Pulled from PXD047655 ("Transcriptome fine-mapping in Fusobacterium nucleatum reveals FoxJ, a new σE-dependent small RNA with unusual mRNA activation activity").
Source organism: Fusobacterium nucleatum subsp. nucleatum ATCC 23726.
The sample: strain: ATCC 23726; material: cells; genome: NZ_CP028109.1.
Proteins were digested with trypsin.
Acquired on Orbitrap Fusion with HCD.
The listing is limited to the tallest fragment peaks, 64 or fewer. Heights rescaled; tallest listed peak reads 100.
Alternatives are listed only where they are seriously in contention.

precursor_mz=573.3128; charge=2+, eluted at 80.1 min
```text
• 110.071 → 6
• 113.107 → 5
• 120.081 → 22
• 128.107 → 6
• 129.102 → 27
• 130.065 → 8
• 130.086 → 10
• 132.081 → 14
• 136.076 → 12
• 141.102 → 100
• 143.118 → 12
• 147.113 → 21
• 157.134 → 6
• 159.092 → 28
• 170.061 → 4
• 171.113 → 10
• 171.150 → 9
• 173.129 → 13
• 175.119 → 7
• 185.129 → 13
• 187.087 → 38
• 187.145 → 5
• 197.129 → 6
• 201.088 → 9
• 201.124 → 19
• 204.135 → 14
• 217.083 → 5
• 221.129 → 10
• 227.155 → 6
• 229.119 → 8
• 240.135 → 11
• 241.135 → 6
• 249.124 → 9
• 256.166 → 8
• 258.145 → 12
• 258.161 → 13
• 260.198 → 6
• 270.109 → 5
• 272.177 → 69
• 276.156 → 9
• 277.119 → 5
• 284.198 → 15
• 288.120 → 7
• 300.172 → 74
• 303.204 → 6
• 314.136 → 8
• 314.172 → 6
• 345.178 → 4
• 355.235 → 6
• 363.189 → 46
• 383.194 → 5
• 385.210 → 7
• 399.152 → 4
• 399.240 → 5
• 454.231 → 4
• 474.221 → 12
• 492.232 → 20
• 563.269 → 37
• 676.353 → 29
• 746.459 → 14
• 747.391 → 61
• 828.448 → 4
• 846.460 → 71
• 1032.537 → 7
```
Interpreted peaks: 147.113 [y1 +K] | 276.156 [y2 +E] | 363.189 [y3 +S] | 492.232 [y4 +E] | 563.269 [y5 +A] | 676.353 [y6 +L] | 747.391 [y7 +A] | 846.460 [y8 +V] | 1032.537 [y9 +W] | 300.172 [b2 +LW] | 399.240 [b3 +V] | 129.102 [y1-H2O] | 130.086 [y1-NH3] | 258.145 [y2-H2O] | 345.178 [y3-H2O] | 474.221 [y4-H2O] | 828.448 [y8-H2O] | 272.177 [a2] | 143.118 [internal-VA-CO] | 157.134 [internal-AL-CO] | 171.113 [internal-VA] | 185.129 [internal-AL] | 201.088 [internal-AE] | 217.083 [internal-ES] | 256.166 [internal-ALA] | 270.109 [internal-AES-H2O] | 284.198 [internal-VAL] | 288.120 [internal-AES] | 314.172 [internal-LAE] | 355.235 [internal-VALA] | 385.210 [internal-ALAE] | 159.092 [Imm-W]
Candidate: LWVALAESEK 99%
Chemical formula: C53H84N12O16 | Matched intensity: 62% | Bonds covered: 9 of 9 | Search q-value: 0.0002 | Protein match: Adenylosuccinate lyase (purB, D5RBX9) | Organism: Fusobacterium nucleatum | Precursor neutral mass: 1144.611 Da | Residues whose order the peaks leave open: none